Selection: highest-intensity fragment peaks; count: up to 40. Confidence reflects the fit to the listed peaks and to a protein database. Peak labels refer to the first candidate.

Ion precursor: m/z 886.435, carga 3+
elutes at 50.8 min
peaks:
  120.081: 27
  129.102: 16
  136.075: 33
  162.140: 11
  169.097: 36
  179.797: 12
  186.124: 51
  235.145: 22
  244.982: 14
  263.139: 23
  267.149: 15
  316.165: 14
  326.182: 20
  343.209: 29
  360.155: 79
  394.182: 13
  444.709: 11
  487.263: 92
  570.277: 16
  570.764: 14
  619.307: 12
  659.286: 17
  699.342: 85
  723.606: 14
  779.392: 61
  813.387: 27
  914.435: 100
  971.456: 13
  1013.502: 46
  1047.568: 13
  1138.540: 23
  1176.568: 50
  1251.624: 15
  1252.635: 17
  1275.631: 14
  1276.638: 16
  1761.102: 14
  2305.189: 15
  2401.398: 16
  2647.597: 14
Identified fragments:
  343.209 y3+ +PAR
  487.263 y5+ +GS
  699.342 y7+ +PD
  813.387 y8+ +N
  914.435 y9+ +T
  1013.502 y10+ +V
  1176.568 y11+ +Y
  1275.631 y12+ +V
  779.392 b6+
  1138.540 b9+ +PFD
  1251.624 b10+ +L
  326.182 y3-NH3+
  316.165 b5-NH3++
  169.097 PA internal
  235.145 VY-CO internal
  263.139 VY internal
  360.155 PFD internal
  394.182 MVY internal
  659.286 PAMPFD internal
  120.081 imm(F)
  136.075 imm(Y)
  1252.635 b10+ 13C
  1276.638 y12+ 13C
Proposed peptide: (cam)-FFKPAMPFDLMVYVTNPDGSPAR
How sure: weak
Alternative assignments: FFK(cam)PAMPFDLMVYVTNPDGSPAR (very weak)
Too few site-determining ions to place the modification firmly.

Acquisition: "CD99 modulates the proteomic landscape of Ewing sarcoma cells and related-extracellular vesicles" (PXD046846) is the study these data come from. Source organism: Homo sapiens. The sample: strain: TC-71; material: extracellular vesicles from cell culture medium; health: Ewing sarcoma; medium: IMDM with 10% vesicle-depleted fetal bovine serum; time: 24 h conditioning; extract: RIPA lysate, tryptic digest. The sample was digested using trypsin. Measurements were performed with Q Exactive as the instrument.